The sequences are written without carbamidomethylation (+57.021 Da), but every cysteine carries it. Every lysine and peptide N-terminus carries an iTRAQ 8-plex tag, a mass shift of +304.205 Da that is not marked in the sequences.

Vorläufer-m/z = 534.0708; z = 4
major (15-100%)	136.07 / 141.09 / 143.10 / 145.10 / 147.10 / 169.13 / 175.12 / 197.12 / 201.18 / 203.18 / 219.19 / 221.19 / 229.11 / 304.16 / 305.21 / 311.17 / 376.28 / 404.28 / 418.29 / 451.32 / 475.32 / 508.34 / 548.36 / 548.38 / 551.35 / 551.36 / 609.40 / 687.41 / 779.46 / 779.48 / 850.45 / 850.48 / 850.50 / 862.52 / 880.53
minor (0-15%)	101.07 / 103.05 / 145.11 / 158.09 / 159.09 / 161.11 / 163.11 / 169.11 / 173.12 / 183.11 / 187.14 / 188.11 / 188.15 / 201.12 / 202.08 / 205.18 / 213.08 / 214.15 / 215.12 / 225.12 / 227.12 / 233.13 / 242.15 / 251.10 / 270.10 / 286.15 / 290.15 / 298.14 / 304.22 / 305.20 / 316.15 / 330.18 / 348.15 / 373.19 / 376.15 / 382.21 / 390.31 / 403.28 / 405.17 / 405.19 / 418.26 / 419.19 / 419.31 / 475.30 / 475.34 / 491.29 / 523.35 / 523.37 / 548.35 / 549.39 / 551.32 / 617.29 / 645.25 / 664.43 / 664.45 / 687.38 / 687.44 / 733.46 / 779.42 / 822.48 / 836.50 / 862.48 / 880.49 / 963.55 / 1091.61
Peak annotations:
m/z 451.32: y1
m/z 548.38: y2
m/z 733.46: y4
m/z 418.29: b1
m/z 475.32: b2
m/z 850.45: b5
m/z 963.55: b6
m/z 1091.61: b7
m/z 390.31: a1
m/z 305.21: cleaved tag
Candidates:
1. LGPN[Deamidated]YLQIPVNAPK [moderate, 70%]
2. LGPN[Deamidated]YLQLPVNAPK [very low, 30%]
Measured neutral mass: 2132.254 Da

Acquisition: The biological material was derived from Arachis hypogaea. Protein cleavage by trypsin. The instrument was TripleTOF 5600.